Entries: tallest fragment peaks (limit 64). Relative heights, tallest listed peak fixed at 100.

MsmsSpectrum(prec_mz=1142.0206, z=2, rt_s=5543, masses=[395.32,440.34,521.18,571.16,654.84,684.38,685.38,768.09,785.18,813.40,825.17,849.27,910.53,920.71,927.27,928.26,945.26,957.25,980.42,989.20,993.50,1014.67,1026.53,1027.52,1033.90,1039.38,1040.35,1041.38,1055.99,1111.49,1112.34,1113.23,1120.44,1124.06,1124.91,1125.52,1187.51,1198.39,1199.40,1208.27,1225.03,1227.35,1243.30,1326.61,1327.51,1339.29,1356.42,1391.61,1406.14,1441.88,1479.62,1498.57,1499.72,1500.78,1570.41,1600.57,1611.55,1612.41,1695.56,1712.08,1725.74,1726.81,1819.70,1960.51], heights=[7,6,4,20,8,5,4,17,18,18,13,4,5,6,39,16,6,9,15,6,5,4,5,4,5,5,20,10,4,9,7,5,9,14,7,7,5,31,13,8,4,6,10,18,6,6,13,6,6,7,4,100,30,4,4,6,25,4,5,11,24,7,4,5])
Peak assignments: y4 = 571.16 | y5 = 684.38 | b6-NH3 = 768.09 | b6 = 785.18 | y6 = 813.40 | b7-NH3 = 825.17 | y7 = 927.27 | y7+i = 928.26 | b8 = 957.25 | y17²⁺ = 980.42 | y8 = 1040.35 | y8+i = 1041.38 | y9 = 1111.49 | y9+i = 1112.34 | y10 = 1198.39 | y10+i = 1199.40 | b11 = 1243.30 | y11 = 1326.61 | y11+i = 1327.51 | b12 = 1356.42 | y13 = 1498.57 | y13+i = 1499.72 | y14 = 1611.55 | y14+i = 1612.41 | b15-NH3 = 1695.56 | y15 = 1725.74 | y15+i = 1726.81
Sequence: YC(cam)AYNIGDQSAINELMQMR(+6) [confident]
PTMs: carbamidomethylation on C2 and a heavy SILAC label on R19
Elemental formula: C89[13C]6H149N27O32S3
Theoretical neutral mass: 2282.0225 Da
Precursor mass error: +1.8 ppm
Explained intensity: 70%
Cleavages seen: 12 of 18
Protein match: Signal recognition particle subunit SRP68 (Srp68, Q8BMA6)
Position in protein: 245-263
Precursor neutral mass: 2282.027 Da
Residues whose order the peaks leave open: Y1-C2, A3-Y4, G7-D8, M16-R19

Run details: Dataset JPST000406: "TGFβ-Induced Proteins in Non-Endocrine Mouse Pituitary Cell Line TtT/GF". Sample origin: Mus musculus. Experimental condition: strain: TtT/GF; material: cultured cells; silac mix: vehicle (light) and SB431542 TGFβ receptor I inhibitor (heavy); fraction: fraction 3. Digestion: trypsin. MS/MS acquired on LTQ Orbitrap. Expect fragment mass errors of up to 0.5 m/z.